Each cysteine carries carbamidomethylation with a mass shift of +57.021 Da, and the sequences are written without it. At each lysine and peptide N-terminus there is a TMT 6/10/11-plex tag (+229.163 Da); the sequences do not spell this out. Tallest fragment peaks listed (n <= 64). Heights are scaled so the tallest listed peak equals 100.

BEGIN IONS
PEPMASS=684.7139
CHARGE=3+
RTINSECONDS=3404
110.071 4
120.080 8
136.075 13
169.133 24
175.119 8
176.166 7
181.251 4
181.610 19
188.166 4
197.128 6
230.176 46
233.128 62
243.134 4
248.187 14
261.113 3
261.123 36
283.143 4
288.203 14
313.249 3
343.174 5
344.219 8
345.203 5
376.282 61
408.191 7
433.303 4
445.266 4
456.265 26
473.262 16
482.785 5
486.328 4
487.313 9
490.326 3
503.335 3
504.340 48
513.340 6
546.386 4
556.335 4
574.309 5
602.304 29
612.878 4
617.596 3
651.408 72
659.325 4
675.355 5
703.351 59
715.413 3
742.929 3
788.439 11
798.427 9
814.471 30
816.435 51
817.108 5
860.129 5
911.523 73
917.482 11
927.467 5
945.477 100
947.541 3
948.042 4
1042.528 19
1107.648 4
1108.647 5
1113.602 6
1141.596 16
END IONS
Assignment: NEETLEPVPYFQK
Probability correct: 99%
Also possible: none
Modified residues: only the fixed ones; Formula: C89[13C]8H148N18[15N]2O28; Precursor error: +10.6 ppm; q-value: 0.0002; Taxon: Escherichia coli
Peaks accounted for:
120.080,F immonium
136.075,Y immonium
169.133,internal PV-CO
197.128,internal PV
233.128,internal PY-CO
243.134,internal LE
261.123,internal PY
344.219,b(1)
376.282,y(1)
445.266,a(2)
456.265,y(5)²⁺
473.262,b(2)
486.328,y(2)-H2O
487.313,y(2)-NH3
504.340,y(2)
574.309,a(3)
602.304,b(3)
651.408,y(3)
675.355,a(4)
703.351,b(4)
788.439,a(5)
798.427,b(5)-H2O
814.471,y(4)
816.435,b(5)
911.523,y(5)
917.482,a(6)
927.467,b(6)-H2O
945.477,b(6)
1042.528,b(7)
1107.648,y(7)
1108.647,y(7) 13C
1113.602,a(8)
1141.596,b(8)

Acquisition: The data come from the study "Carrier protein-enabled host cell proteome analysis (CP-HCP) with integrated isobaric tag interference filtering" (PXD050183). The biological source of the sample is Escherichia coli. Sample conditions: strain: DH5-alpha; material: cell lysate digest; medium: LB broth. Enzyme: trypsin. The mass spectrometer used was Orbitrap Fusion, with HCD as the fragmentation method.